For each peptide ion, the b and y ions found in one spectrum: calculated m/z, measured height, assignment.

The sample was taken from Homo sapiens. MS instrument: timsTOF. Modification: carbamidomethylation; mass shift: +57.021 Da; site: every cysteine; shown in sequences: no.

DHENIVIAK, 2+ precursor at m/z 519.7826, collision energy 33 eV
253.093:35% <b2>
331.234:34% <y3>
382.136:20% <b3>
430.302:31% <y4>
496.179:61% <b4>
609.263:30% <b5>
657.429:22% <y6>
708.331:100% <b6>
786.472:17% <y7>
821.415:12% <b7>
892.452:28% <b8>

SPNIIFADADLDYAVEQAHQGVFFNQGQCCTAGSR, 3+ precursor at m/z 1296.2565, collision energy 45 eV
412.219:82% <b4>
525.303:100% <b5>
672.372:86% <b6>
743.409:36% <b7>
929.473:41% <b9>
1191.029:86% <y21++>
1238.500:41% <y11>
1365.593:39% <y24++>
1422.135:30% <y25++>

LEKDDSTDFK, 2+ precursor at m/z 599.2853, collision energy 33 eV
294.181:40% <y2>
409.208:26% <y3>
486.256:35% <b4>
510.256:37% <y4>
597.288:32% <y5>
601.283:33% <b5>
688.315:61% <b6>
712.315:100% <y6>
789.362:26% <b7>
827.342:34% <y7>
904.389:13% <b8>
955.437:52% <y8>
1051.458:31% <b9>
1084.479:23% <y9>

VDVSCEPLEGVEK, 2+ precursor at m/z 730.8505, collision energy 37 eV
314.171:48% <b3>
401.203:36% <b4>
432.245:52% <y4>
561.234:13% <b5>
561.288:20% <y5>
674.372:43% <y6>
690.276:47% <b6>
771.425:100% <y7>
900.413:16% <b8>
900.467:31% <y8>
1060.498:5% <y9>
1147.530:73% <y10>
1246.598:21% <y11>
1361.625:5% <y12>

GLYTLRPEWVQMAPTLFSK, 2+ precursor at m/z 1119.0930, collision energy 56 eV
381.213:86% <y3>
548.308:52% <b5>
595.345:41% <y5>
692.398:58% <y6>
704.409:75% <b6>
763.435:83% <y7>
1116.584:100% <b9>
1121.602:55% <y10>

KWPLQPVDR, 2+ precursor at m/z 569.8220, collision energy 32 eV
315.182:30% <b2>
389.214:34% <y3>
486.267:18% <y4>
614.326:34% <y5>
653.377:16% <b5>
727.410:33% <y6>
750.430:8% <b6>
824.462:100% <y7>
849.498:19% <b7>
1010.542:43% <y8>

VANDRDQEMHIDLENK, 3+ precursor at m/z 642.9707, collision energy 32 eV
434.730:93% <y7++>
464.710:73% <b8++>
500.250:64% <y8++>
503.282:51% <y4>
556.284:84% <b5>
598.759:95% <b10++>
618.309:40% <y5>
655.301:54% <b11++>
671.311:65% <b6>
712.815:100% <b12++>
731.393:44% <y6>
769.357:55% <b13++>
799.369:43% <b7>
833.878:55% <b14++>
868.452:44% <y7>
890.900:67% <b15++>
914.418:42% <y15++>
928.412:99% <b8>
1059.452:32% <b9>
1256.594:40% <y10>

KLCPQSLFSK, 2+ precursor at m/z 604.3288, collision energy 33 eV
234.145:100% <y2>
381.213:22% <y3>
402.217:98% <b3>
581.329:69% <y5>
627.328:32% <b5>
806.441:67% <y7>
827.444:80% <b7>
966.471:85% <y8>
974.513:14% <b8>

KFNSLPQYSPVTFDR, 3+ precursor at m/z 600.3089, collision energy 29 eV
367.695:92% <y6++>
437.214:37% <y3>
477.246:92% <b4>
590.330:100% <b5>
637.330:11% <y5>
661.841:97% <y11++>
734.383:34% <y6>
815.441:87% <b7>

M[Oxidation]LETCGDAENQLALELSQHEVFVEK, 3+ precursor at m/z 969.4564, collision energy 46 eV
261.127:100% <b2>
491.217:71% <b4>
621.361:38% <y5>
764.904:80% <y13++>
823.296:48% <b7>
942.497:50% <y16++>
1042.537:63% <y18++>
1208.576:54% <y21++>
1215.637:53% <y10>
1457.763:22% <y12>

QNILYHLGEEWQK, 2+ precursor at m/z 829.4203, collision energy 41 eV
243.109:100% <b2>
356.193:88% <b3>
461.251:58% <y3>
590.293:70% <y4>
719.336:83% <y5>
769.399:11% <b6>
776.357:69% <y6>
889.441:84% <y7>
1026.500:33% <y8>
1068.547:44% <b9>
1189.564:44% <y9>
1197.590:53% <b10>

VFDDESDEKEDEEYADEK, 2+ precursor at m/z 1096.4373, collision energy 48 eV
276.155:100% <y2>
391.182:66% <y3>
462.219:48% <y4>
625.283:55% <y5>
754.325:10% <y6>
808.300:35% <b7>
937.342:38% <b8>
998.395:26% <y8>
1499.602:55% <y12>

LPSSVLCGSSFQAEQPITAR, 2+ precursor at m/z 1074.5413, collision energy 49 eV
347.204:47% <y3>
484.277:38% <b5>
557.341:100% <y5>
597.361:33% <b6>
685.399:51% <y6>
757.391:53% <b7>
814.442:42% <y7>
885.479:7% <y8>
901.445:59% <b9>
988.477:18% <b10>
1013.537:37% <y9>
1160.606:29% <y10>
1247.638:34% <y11>
1391.691:27% <y13>

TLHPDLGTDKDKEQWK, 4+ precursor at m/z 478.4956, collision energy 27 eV
282.642:43% <b5++>
333.192:100% <y2>
352.198:37% <b3>
417.211:32% <y6++>
461.251:38% <y3>
481.259:50% <y7++>
538.772:53% <y8++>
564.278:85% <b5>
589.296:58% <y9++>
590.293:46% <y4>
617.807:52% <y10++>
674.349:27% <y11++>
677.362:17% <b6>
718.388:26% <y5>
731.862:58% <y12++>
734.383:31% <b7>
780.389:32% <y13++>
833.415:59% <y6>
848.918:36% <y14++>
950.458:11% <b9>
961.510:47% <y7>
1076.537:19% <y8>
1078.553:8% <b10>
1177.585:30% <y9>
1234.606:10% <y10>